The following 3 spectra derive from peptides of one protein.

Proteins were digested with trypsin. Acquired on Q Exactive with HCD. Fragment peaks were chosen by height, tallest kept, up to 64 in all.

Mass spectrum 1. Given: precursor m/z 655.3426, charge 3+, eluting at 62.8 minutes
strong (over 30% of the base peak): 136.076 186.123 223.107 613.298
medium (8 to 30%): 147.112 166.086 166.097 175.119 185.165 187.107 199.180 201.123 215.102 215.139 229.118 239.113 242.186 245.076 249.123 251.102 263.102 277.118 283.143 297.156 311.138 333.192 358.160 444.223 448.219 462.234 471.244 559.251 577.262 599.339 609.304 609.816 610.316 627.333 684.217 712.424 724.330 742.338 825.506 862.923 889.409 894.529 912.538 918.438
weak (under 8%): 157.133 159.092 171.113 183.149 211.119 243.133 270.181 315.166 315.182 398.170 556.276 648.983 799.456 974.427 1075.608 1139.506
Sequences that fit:
1) IKIDELLSYFEGKFDF (confidence 0.99)
Matched peaks: 136.076 (Y immonium), 166.086 (y1), 242.186 (b2), 263.102 (y2-18), 297.156 (EGK-18 internal), 315.166 (EGK internal), 333.192 (GKF internal), 358.160 (IDE internal), 398.170 (SYF internal), 448.219 (GKFD internal), 462.234 (FEGK internal), 471.244 (IDEL internal), 556.276 (y4), 599.339 (b5), 613.298 (y5), 712.424 (b6), 724.330 (y6-18), 742.338 (y6), 825.506 (b7), 889.409 (y7), 894.529 (b8-18), 912.538 (b8), 1075.608 (b9), 1139.506 (y9)

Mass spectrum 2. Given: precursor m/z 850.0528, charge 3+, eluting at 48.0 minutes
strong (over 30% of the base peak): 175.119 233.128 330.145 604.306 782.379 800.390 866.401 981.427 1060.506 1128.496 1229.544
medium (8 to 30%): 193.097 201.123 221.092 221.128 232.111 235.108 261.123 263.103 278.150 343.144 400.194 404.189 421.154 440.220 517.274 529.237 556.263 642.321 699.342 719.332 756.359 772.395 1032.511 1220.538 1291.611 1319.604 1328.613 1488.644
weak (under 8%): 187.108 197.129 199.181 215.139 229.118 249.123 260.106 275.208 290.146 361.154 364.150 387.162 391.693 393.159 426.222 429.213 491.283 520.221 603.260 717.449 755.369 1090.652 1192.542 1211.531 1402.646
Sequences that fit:
1) RQDEIGTPYC[+57.0215]VTFDFDSLNDR (confidence 0.99)
Matched peaks: 175.119 (y1), 201.123 (VT internal), 221.128 (TF-28 internal), 232.111 (C[+57.0215]V-28 internal), 233.128 (PY-28 internal), 235.108 (FD-28 internal), 249.123 (TF internal), 260.106 (C[+57.0215]V internal), 261.123 (PY internal), 263.103 (FD internal), 290.146 (y2), 343.144 (C[+57.0215]VT-18 internal), 361.154 (C[+57.0215]VT internal), 364.150 (TFD internal), 387.162 (y3-17), 391.693 (b7-18^2+), 400.194 (b3), 404.189 (y3), 421.154 (PYC[+57.0215] internal), 440.220 (b8-18^2+), 517.274 (y4), 520.221 (PYC[+57.0215]V internal), 529.237 (b4), 604.306 (y5), 642.321 (b5), 699.342 (b6), 719.332 (y6), 772.395 (a7), 782.379 (b7-18), 800.390 (b7), 866.401 (y7), 981.427 (y8), 1032.511 (a9), 1060.506 (b9), 1128.496 (y9), 1192.542 (a10), 1211.531 (y10-18), 1220.538 (b10), 1229.544 (y10), 1291.611 (a11), 1319.604 (b11), 1328.613 (y11), 1402.646 (b12-18), 1488.644 (y12)

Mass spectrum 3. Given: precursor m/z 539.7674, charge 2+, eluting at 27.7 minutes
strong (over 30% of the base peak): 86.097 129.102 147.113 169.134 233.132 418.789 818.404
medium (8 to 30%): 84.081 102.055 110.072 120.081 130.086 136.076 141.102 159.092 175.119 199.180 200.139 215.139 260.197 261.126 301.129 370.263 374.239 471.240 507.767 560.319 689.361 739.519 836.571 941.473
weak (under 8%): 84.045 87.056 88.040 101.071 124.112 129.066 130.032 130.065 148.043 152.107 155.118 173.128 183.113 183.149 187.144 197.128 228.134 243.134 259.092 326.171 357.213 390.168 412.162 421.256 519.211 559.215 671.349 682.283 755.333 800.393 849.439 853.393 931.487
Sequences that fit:
1) M[+15.9949]IEEWNLK (confidence 0.99)
Matched peaks: 84.045 (E-18 immonium), 84.081 (K-17 immonium), 86.097 (L/I immonium), 87.056 (N immonium), 102.055 (E immonium), 129.102 (y1-18), 130.086 (y1-17), 147.113 (y1), 159.092 (W immonium), 197.128 (b2-64), 200.139 (NL-28 internal), 215.139 (IE-28 internal), 228.134 (NL internal), 233.132 (a2), 243.134 (IE internal), 259.092 (EE internal), 260.197 (y2), 261.126 (b2), 301.129 (WN internal), 326.171 (b3-64), 357.213 (y3-17), 374.239 (y3), 390.168 (b3), 507.767 (precursor-64^2+), 519.211 (b4), 559.215 (EEWN internal), 560.319 (y4), 671.349 (y5-18), 689.361 (y5), 755.333 (b6-64), 800.393 (y6-18), 818.404 (y6), 931.487 (y7)

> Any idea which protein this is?
Glycine--tRNA ligase (glyQS, A3DF15, Acetivibrio thermocellus).

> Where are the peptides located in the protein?
MIEEWNLK (104-111), RQDEIGTPYCVTFDFDSLNDR (412-432), IKIDELLSYFEGKFDF (447-462).

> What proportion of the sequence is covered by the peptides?
45 of 462 residues; coverage 10%.